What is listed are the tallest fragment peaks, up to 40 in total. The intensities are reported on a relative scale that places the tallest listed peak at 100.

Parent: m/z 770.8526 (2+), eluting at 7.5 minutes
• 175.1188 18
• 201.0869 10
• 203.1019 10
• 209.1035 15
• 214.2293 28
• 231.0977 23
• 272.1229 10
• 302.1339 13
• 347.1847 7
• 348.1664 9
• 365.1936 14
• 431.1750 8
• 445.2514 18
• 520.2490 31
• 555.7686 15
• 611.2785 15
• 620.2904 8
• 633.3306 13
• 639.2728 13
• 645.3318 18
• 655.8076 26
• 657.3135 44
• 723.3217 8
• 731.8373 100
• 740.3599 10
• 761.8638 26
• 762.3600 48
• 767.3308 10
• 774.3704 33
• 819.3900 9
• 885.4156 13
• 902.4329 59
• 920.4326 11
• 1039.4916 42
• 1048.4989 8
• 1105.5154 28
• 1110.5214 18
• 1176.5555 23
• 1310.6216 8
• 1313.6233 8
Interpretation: TEAEAHQEAEAQAR
Confidence: confident, 99%
PTMs: none
Formula: C61H97N21O26
Monoisotopic mass: 1539.6914 Da
Precursor mass error: -0.5 ppm
Intensity explained: 50%
Bonds covered: 9 of 13
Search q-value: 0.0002
Source protein: Coiled-coil domain-containing protein 88B (Ccdc88b, Q4QRL3)
Precursor neutral mass: 1539.691 Da
Order not shown by the fragments: T1-E2, A9-E10, A11-A13
Assignments: 902.43 = y8+, 1039.49 = y9+, 774.37 = y7+, 520.25 = y9++, 655.81 = y12++, 231.10 = b2+, 1110.52 = y10+, 645.33 = y6+, 175.12 = y1+, 445.25 = y4+, 209.10 = int. AH, 611.28 = y11-H2O++, 555.77 = y10++, 302.13 = b3+, 639.27 = b6+, 203.10 = a2+, 767.33 = b7+, 272.12 = int. AEA, 201.09 = int. EA, 431.18 = b4+, 620.29 = y11++

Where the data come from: Biological source: Mus musculus. Recorded for this sample: material: bone marrow-derived macrophages; genotype: wild type; treatment: LPS plus ATP; dose: LPS 500 ng/mL, ATP 5 mM; extract: anti-ASC immunoprecipitation. Peptides were produced with trypsin as the protease. Note that the data were acquired on Q Exactive HF with HCD fragmentation.